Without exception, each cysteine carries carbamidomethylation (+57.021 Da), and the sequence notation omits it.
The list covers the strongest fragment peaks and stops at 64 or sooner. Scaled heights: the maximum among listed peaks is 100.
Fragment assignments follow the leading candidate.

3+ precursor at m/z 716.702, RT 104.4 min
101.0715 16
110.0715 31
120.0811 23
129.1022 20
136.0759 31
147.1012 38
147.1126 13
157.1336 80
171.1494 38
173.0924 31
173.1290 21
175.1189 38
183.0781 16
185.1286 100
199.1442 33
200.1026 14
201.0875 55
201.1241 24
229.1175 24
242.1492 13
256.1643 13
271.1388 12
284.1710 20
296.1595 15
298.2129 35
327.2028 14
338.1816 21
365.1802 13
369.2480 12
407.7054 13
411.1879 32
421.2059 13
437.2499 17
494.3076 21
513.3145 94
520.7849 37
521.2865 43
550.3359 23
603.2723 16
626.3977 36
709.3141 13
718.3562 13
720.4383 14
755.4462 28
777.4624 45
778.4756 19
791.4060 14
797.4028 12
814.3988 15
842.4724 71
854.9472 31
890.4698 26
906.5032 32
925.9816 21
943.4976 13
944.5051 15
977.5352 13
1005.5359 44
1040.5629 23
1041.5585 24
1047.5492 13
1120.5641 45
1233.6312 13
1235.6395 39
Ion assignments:
175.1189 → y1
338.1816 → y2
437.2499 → y3
550.3359 → y4
720.4383 → y6
777.4624 → y7
906.5032 → y8
977.5352 → y9
1235.6395 → y13
201.1241 → b2
814.3988 → b10
1047.5492 → y10-17
173.1290 → a2
101.0715 → immonium Q
136.0759 → immonium Y
Top hit: VTGGSAAAQAVGGGSAEGGILVYR (prob. 90%)
Molecular formula: C91H150N28O32
Monoisotopic mass: 2147.0971 Da
Matched intensity: 21%
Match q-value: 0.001
Protein match: Nephrocystin 3-like N-terminal domain-containing protein (CHLRE_01g039500v5, A0A2K3E799)
Protein's organism: Chlamydomonas reinhardtii
Order taken from the database: V1-T2, G3-A10, G12-S15, G19-I20

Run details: This one is from Chlamydomonas reinhardtii. Experimental condition: strain: 21gr (CC-1690, mt+); genotype: wild type; material: cilia. Protein cleavage by trypsin. MS2 spectra: HCD, acquired on Q Exactive HF.